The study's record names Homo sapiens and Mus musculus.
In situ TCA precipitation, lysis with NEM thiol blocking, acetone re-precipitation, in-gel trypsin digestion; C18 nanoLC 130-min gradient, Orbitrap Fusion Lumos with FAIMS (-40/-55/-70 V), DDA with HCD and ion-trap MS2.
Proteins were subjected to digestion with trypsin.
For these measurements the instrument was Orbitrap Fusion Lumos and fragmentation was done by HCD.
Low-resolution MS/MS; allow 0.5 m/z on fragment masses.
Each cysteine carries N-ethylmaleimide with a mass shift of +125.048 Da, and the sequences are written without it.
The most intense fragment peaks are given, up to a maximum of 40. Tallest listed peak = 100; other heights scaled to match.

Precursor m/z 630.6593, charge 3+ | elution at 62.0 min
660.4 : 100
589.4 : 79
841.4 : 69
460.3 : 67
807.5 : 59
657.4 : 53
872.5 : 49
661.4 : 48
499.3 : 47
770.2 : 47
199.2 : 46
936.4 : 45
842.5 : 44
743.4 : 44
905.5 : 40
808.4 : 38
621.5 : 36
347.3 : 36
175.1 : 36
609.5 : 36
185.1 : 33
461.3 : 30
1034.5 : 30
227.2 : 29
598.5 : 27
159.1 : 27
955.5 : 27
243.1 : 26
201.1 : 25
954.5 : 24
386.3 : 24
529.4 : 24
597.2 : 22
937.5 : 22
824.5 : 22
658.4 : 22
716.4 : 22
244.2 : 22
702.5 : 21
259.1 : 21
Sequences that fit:
#1 [+42.0106]-KTQEQLALEM[+15.9949]AELTAR [0.55]
#2 something else [0.45]
Precursor neutral mass: 1888.956 Da
Fragment annotation:
- 175.1: y1
- 347.3: y3
- 460.3: y4
- 529.4: b4
- 589.4: y5
- 657.4: b5
- 658.4: b5 M+1
- 660.4: y6
- 661.4: y6 M+1
- 807.5: y7
- 808.4: y7 M+1
- 824.5: b7-17
- 841.4: b7
- 842.5: b7 M+1
- 936.4: y8
- 937.5: y8 M+1
- 954.5: b8